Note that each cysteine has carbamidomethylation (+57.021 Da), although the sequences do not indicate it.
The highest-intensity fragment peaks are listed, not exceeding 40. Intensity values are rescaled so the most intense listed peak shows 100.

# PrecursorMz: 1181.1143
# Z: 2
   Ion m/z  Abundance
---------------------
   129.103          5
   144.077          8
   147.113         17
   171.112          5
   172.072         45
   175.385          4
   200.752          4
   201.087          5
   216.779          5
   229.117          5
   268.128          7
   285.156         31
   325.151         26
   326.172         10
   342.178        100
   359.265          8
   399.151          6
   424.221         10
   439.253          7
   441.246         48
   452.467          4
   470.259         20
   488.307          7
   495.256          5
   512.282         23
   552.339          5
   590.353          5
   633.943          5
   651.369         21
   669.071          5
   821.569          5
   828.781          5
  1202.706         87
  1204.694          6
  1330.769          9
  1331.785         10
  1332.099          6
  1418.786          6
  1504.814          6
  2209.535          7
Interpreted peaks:
129.103 → y1-H2O
144.077 → a1
147.113 → y1
171.112 → int LG
172.072 → b1
201.087 → int AE
229.117 → int ID
268.128 → b2-NH3
285.156 → b2
325.151 → b3-NH3
326.172 → int PID
342.178 → b3
359.265 → y3
424.221 → b4-NH3
439.253 → int PIDL
441.246 → b4
488.307 → y4
495.256 → b5-NH3
512.282 → b5
552.339 → int PIDLL
651.369 → y5
1202.706 → y10
1330.769 → y12
1504.814 → y14
First choice: (+43.01)-QLGVAESESSGAPIDLLYELVK
Match confidence: highly likely, 90%
PTMs: carbamylation on the N-terminus | Chemical formula: C104H169N25O37 | Monoisotopic mass: 2360.2111 Da | Precursor mass error: +1.2 ppm | Matched intensity: 83% | Bonds covered: 12 of 21 | Taxon: Homo sapiens | Residues whose order the peaks leave open: E6-E8, G11-A12, P13-L17, L20-V21

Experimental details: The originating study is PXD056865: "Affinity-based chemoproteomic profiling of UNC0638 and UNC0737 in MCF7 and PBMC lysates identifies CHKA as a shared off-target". In terms of species, the sample is from Homo sapiens. The sample: strain: MCF7; material: whole cell lysate; extract: affinity pull-down on immobilised UNC0965 (biotinylated UNC0638). enzyme=trypsin. Spectra were acquired on Q Exactive. The software merged each recognised isotope cluster into one peak at charge 1.